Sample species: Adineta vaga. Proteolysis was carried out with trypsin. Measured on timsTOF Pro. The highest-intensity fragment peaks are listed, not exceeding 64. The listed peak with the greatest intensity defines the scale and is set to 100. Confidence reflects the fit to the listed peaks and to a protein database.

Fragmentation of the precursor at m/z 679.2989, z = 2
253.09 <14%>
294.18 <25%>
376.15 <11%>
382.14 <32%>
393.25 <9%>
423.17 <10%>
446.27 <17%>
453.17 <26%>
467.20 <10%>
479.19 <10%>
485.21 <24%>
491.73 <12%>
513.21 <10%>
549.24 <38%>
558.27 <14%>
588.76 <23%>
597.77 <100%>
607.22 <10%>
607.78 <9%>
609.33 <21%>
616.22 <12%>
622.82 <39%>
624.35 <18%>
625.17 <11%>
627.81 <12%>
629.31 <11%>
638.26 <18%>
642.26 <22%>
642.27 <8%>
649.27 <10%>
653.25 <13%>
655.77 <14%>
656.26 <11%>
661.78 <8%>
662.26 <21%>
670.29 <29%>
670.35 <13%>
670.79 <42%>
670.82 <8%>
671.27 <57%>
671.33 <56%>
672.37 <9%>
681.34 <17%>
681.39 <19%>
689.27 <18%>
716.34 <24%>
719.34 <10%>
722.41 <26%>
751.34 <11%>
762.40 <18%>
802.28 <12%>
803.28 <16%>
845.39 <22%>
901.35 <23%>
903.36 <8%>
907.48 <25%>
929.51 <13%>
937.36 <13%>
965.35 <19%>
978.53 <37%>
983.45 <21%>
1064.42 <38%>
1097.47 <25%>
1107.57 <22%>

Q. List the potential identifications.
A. YPDHEC[+57.0215]YVFK - 99%

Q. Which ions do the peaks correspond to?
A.
597.77	y9++
670.79	precursor-NH3++
549.24	y8++
1064.42	b8
382.14	internal DHE
670.29	precursor-H2O++
294.18	y2
1097.47	y8
716.34	y5
485.21	a4
588.76	y9-H2O++
642.26	b5
845.39	y6
965.35	b7
937.36	a7
802.28	b6
491.73	y7++
376.15	b3
479.19	internal PDHE
513.21	b4
393.25	y3

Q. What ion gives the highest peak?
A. For m/z 597.77, the assignment is y9++: the last 9 residues (PDHECYVFK), charge 2+.

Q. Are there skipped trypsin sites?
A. No, none.